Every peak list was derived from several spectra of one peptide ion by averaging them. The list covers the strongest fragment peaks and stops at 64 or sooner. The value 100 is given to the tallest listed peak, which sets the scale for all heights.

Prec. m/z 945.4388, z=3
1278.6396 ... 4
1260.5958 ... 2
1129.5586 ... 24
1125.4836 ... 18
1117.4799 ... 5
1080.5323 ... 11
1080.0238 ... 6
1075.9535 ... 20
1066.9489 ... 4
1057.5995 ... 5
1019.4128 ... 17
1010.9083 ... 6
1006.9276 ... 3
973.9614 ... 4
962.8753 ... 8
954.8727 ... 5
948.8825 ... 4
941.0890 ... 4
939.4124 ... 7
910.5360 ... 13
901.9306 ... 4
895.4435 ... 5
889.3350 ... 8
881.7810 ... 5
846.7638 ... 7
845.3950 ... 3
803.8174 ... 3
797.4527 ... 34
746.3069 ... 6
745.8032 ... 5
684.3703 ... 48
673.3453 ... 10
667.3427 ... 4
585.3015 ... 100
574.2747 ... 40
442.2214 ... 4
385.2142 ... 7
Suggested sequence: AANKPMDGC[+57.0215]SLC[+57.0215]NADGDFLIVPQQGR 90%
Chemical formula: C117H188N36O40S3 | Intensity explained: 67% | Residues the ladder does not order: A1-K4, P5-S10, C12-A14, D15-D17, P22-R26
What each peak is:
ion	m/z
b4	385.2142
y5	585.3015
y6-NH3	667.3427
y6	684.3703
b14²⁺	745.8032
b14²⁺ 13C	746.3069
y7	797.4527
y15²⁺	845.3950
b17²⁺	889.3350
y16²⁺	901.9306
y8	910.5360
b18²⁺	962.8753
b19-NH3²⁺	1010.9083
b19²⁺	1019.4128
y9	1057.5995
b20-H2O²⁺	1066.9489
b20²⁺	1075.9535
b21²⁺	1125.4836

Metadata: The biological source of the sample is Zea mays. The fragments were produced by CID.